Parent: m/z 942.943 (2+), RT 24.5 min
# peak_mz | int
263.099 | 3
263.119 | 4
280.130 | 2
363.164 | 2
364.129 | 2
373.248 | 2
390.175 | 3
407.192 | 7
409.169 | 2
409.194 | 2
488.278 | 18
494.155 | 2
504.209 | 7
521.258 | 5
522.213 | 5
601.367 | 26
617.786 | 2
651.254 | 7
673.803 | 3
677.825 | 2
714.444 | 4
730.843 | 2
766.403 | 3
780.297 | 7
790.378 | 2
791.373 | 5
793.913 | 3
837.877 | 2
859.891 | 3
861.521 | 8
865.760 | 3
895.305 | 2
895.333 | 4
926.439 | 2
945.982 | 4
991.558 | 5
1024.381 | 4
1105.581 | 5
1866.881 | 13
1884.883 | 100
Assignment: ASFTDEEDEFILDVVR - almost certain, 99%
Formula: C83H125N19O31
Calculated monoisotopic mass: 1883.8789 Da
Backbone bonds with an ion: 10 of 15
Source protein: DNA-binding protein RAP1 (RAP1, P11938)
Measured neutral mass: 1883.871 Da
Peak labels: 407.192 is b4, 488.278 is y4, 504.209 is b5-H2O, 522.213 is b5, 601.367 is y5, 651.254 is b6, 714.444 is y6, 730.843 is y12-H2O²⁺, 780.297 is b7, 790.378 is y13²⁺, 861.521 is y7, 895.333 is b8, 1024.381 is b9, 1105.581 is y9, 1884.883 is prec

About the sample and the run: Sampled organism(s): Saccharomyces cerevisiae. Experimental condition: strain: BY4741; material: isolated vacuoles; genotype: vps35 deletion; time: stationary phase. The enzyme used for digestion was trypsin. Run on timsTOF Pro.